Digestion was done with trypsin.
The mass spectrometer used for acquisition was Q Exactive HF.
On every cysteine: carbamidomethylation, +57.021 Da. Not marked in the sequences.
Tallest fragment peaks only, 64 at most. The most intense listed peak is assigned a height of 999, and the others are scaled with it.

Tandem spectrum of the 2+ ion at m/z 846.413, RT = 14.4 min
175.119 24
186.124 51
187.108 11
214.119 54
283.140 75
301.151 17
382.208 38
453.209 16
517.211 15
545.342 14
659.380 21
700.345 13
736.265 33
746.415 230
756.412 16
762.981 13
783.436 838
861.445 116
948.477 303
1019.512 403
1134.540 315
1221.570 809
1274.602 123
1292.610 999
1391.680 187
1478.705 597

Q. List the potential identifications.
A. NVSVASDASDSNSAVIR 0.99

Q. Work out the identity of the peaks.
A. y1 (175.12), a2 (186.12), internal-VS (187.11), b2 (214.12), b3-H2O (283.14), b3 (301.15), b4-H2O (382.21), y5 (545.34), y6 (659.38), y7 (746.42), y8 (861.45), y9 (948.48), y10 (1019.51), y11 (1134.54), y12 (1221.57), y13-H2O (1274.60), y13 (1292.61), y14 (1391.68), y15 (1478.71)

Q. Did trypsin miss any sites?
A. Missed cleavages: none.